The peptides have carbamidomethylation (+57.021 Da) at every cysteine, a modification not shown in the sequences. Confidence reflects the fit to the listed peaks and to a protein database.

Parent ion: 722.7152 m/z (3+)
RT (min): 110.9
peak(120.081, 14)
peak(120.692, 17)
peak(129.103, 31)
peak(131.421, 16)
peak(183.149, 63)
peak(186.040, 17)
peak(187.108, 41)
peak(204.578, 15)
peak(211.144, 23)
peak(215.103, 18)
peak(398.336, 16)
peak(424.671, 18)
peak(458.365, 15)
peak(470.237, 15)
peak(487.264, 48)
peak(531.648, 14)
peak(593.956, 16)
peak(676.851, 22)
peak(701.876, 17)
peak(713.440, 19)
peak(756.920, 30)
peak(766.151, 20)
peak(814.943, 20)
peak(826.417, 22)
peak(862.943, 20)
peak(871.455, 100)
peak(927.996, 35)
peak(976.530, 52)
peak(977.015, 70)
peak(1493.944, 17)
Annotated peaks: 183.149 internal PI-CO; 187.108 a2; 211.144 internal PI; 215.103 b2; 470.237 y4-NH3; 487.264 y4; 713.440 y6; 756.920 y12++; 862.943 y14-NH3++; 871.455 y14++; 927.996 y15++; 976.530 y16++
What it could be:
* DVPINDIERWTNLLPSRQ	90%
PTMs: none | Calculated mass: 2165.1229 Da | Precursor error: +0.4 ppm | Explained intensity: 55% | Peptide ends: one end was not made by the enzyme | Residues whose order the peaks leave open: D1-V2, N5-D6, I7-N12, P15-Q18

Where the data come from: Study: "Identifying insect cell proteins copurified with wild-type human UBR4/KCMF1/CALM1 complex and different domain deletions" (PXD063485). The sample was taken from Trichoplusia ni. Experimental condition: strain: High Five cells; material: purified recombinant human UBR4/KCMF1/CALM1 complex with copurified insect proteins; extract: HisTrap affinity and size-exclusion purification. Protease for the digest: Asp-N. The measurements used Orbitrap Exploris 480 as the mass spectrometer and HCD for fragmentation.